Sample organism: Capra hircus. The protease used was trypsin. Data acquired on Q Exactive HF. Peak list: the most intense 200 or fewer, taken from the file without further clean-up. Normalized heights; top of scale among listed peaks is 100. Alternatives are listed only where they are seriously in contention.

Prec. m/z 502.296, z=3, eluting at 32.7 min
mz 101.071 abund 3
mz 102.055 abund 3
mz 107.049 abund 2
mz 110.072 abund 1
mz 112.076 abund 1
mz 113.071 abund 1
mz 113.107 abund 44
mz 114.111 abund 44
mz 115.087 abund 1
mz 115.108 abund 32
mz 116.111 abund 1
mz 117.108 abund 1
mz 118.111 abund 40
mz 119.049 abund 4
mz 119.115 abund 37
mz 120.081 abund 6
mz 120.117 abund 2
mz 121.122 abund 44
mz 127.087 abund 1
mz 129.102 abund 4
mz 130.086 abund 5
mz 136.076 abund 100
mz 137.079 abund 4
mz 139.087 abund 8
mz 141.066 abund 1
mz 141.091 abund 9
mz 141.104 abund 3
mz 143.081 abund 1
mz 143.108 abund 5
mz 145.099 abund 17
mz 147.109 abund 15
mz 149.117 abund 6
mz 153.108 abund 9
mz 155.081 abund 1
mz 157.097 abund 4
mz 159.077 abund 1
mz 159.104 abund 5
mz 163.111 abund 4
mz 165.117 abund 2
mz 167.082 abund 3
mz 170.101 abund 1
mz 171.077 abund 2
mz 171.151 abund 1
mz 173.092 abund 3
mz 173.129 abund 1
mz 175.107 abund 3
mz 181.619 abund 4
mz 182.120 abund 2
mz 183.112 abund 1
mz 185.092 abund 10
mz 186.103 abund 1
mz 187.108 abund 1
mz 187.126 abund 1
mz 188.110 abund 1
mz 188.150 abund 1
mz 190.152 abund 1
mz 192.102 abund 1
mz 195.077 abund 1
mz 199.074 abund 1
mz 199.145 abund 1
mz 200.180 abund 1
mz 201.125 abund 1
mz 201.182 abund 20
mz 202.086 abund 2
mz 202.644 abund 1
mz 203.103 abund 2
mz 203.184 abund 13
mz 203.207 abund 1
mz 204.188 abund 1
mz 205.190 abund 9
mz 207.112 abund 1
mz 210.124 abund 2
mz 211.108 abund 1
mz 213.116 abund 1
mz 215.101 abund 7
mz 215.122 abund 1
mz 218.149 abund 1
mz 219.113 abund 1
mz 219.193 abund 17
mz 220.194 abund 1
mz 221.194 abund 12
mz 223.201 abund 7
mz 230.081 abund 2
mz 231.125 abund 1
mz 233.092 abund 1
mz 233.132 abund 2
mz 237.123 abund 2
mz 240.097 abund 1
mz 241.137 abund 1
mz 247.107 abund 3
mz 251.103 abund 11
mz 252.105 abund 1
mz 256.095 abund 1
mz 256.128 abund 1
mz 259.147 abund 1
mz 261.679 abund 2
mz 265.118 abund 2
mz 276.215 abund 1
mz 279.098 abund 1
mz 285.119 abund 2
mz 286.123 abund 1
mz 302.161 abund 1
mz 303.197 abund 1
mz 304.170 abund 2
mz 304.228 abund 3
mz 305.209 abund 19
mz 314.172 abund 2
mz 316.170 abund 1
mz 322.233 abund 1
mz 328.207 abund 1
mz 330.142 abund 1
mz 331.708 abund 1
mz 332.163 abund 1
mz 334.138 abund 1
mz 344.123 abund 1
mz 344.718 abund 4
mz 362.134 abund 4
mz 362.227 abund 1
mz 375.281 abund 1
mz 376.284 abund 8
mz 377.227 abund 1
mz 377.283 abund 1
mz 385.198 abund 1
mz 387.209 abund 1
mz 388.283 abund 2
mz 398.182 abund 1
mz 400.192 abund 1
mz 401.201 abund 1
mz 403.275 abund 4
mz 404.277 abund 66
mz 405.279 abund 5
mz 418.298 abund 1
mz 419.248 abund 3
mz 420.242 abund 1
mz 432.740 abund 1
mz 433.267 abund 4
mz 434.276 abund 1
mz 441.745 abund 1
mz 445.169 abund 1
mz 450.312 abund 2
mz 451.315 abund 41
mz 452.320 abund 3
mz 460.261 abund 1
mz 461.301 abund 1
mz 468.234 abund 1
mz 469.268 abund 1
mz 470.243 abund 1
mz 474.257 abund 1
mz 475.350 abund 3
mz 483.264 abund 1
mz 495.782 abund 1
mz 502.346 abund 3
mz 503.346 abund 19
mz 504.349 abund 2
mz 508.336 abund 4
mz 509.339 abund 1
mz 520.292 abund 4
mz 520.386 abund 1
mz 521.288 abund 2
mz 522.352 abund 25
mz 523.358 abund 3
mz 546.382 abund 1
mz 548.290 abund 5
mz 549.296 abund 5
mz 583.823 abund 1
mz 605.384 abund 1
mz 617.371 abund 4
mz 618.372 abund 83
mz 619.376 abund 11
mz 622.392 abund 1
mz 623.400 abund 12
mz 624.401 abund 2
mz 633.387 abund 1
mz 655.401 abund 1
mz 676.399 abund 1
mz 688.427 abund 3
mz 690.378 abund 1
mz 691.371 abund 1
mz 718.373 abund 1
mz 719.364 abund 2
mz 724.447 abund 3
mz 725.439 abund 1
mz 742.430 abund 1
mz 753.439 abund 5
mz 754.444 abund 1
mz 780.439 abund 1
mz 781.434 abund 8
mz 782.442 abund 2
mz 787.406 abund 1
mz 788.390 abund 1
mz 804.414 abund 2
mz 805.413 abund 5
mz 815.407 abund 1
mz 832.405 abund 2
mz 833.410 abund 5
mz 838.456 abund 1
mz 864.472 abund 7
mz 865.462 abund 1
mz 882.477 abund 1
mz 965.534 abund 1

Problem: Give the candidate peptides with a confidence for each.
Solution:
* [iTRAQ8plex]-VVDYTTAK[iTRAQ8plex] | very strong

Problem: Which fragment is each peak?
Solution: reporter ion (113.107); reporter ion (114.111); reporter ion (115.108); reporter ion (116.111); reporter ion (117.108); reporter ion (118.111); reporter ion (119.115); reporter ion (120.117); reporter ion (121.122); immonium Y (136.076); immonium Y M+1 (137.079); int(TA-H2O) (155.081); int(TA) (173.092); int(TT-CO) (175.107); int(TT-H2O) (185.092); int(VD-CO) (187.108); int(TT) (203.103); int(VD) (215.101); int(YT-CO) (237.123); int(YT-H2O) (247.107); y2 2+ (261.679); int(YT) (265.118); y3-H2O 2+ (303.197); whole tag (305.209); a1 (376.284); a1 M+1 (377.283); b1 (404.277); b1 M+1 (405.279); y1 (451.315); y1 M+1 (452.320); a2 (475.350); y2 (522.352); y2 M+1 (523.358); y3-H2O (605.384); b3 (618.372); b3 M+1 (619.376); y3 (623.400); y3 M+1 (624.401); y4 (724.447); a4 (753.439); a4 M+1 (754.444); b4 (781.434); b4 M+1 (782.442); b5-H2O (864.472); b5 (882.477)